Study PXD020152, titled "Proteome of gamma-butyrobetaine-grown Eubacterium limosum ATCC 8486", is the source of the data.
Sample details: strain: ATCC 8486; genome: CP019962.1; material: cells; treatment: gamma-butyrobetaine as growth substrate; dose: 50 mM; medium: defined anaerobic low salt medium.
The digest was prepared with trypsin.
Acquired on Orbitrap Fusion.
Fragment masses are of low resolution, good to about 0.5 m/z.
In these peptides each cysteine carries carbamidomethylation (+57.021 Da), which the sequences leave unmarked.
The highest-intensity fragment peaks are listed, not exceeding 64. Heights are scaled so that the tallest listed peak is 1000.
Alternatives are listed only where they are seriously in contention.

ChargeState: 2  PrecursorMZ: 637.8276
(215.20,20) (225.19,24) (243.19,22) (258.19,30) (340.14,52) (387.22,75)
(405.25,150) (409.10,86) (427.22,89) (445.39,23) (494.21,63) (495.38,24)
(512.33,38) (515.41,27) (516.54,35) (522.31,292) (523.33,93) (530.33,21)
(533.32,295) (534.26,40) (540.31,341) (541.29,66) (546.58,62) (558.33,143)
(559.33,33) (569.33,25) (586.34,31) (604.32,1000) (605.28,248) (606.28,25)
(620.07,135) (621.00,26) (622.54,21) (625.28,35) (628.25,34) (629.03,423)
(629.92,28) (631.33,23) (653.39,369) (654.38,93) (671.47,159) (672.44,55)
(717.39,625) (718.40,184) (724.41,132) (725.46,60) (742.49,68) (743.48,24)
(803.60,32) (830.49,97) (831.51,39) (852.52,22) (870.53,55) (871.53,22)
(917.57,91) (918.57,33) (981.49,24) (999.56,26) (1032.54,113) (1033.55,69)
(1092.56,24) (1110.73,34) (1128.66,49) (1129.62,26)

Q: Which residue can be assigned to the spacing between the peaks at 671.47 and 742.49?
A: The residue mass of alanine (A) is 71.04, which matches the gap of 71.02.

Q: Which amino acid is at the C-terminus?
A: K (lysine).

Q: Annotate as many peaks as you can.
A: 405.25 (y3+); 533.32 (y4+); 604.32 (y5+); 717.39 (y6+); 830.49 (y7+); 917.57 (y8+); 1032.54 (y9+); 243.19 (b2+); 558.33 (b5+); 671.47 (b6+); 742.49 (b7+); 870.53 (b8+); 999.56 (b9+); 258.19 (y2-H2O+); 387.22 (y3-H2O+); 586.34 (y5-H2O+); 225.19 (b2-H2O+); 340.14 (b3-H2O+); 427.22 (b4-H2O+); 540.31 (b5-H2O+); 653.39 (b6-H2O+); 724.41 (b7-H2O+); 852.52 (b8-H2O+); 981.49 (b9-H2O+); 215.20 (a2+); 530.33 (a5+); 629.03 (parent-H2O++); 534.26 (y4+ isotope); 541.29 (b5-H2O+ isotope); 559.33 (b5+ isotope); 605.28 (y5+ isotope); 654.38 (b6-H2O+ isotope); 672.44 (b6+ isotope); 718.40 (y6+ isotope); 725.46 (b7-H2O+ isotope); 743.48 (b7+ isotope); 831.51 (y7+ isotope); 871.53 (b8+ isotope); 918.57 (y8+ isotope); 1033.55 (y9+ isotope)

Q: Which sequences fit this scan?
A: ELDSLIAQEEK
Probability correct: 99%